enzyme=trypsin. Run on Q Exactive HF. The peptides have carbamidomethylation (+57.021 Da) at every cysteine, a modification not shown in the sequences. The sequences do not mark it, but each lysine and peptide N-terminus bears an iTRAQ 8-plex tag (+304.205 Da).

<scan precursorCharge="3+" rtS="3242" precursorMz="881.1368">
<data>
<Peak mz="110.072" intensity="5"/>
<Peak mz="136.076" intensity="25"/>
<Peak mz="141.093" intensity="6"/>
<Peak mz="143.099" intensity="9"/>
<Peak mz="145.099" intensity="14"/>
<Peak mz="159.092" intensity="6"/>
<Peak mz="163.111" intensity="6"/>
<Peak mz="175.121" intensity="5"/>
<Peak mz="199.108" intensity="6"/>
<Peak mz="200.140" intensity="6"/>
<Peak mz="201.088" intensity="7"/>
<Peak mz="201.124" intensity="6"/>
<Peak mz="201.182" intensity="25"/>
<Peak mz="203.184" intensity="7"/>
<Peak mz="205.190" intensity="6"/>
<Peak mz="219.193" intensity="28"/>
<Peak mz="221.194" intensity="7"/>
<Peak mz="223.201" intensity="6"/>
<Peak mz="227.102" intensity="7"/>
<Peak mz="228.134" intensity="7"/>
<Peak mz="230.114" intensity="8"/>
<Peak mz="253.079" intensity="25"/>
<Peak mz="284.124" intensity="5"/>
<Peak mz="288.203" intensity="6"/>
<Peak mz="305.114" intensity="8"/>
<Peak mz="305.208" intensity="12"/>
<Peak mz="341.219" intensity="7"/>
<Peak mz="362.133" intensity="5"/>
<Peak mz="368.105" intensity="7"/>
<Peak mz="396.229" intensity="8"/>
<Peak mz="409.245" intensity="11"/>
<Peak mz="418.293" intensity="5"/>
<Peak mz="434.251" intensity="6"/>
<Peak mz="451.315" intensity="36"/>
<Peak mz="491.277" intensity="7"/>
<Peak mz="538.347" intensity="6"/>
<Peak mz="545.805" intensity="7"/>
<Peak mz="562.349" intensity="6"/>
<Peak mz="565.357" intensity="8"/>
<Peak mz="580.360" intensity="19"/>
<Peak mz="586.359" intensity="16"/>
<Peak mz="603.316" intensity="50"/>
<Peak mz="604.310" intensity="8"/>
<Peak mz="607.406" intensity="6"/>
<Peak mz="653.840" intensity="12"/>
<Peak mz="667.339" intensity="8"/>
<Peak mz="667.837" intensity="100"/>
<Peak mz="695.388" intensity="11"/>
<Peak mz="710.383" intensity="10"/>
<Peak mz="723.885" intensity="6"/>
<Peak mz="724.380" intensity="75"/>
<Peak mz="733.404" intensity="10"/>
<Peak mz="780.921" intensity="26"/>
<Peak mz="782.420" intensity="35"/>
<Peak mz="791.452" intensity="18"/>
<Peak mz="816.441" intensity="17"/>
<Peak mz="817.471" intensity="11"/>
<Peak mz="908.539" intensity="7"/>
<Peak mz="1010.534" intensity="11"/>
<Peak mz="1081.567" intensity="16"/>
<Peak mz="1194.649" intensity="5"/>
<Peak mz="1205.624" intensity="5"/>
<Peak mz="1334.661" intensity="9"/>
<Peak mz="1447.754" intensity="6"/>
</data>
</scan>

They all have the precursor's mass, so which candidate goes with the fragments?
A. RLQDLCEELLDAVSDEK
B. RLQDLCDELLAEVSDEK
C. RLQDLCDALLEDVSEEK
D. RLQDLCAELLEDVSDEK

B, which is RLQDLCDELLAEVSDEK. Compare the matched b and y ions: 7 for A, 17 for B, 10 for C and 7 for D.

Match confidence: 99%
Ion assignments: 451.315 y1; 580.360 y2; 695.388 y3; 782.420 y4; 1010.534 y6; 1081.567 y7; 1194.649 y8; 409.245 b4 2+; 545.805 b6 2+; 1205.624 b7; 603.316 b7 2+; 1334.661 b8; 667.837 b8 2+; 1447.754 b9; 724.380 b9 2+; 780.921 b10 2+; 816.441 b11 2+; 562.349 y2-H2O; 710.383 y10-NH3 2+; 201.088 int. AE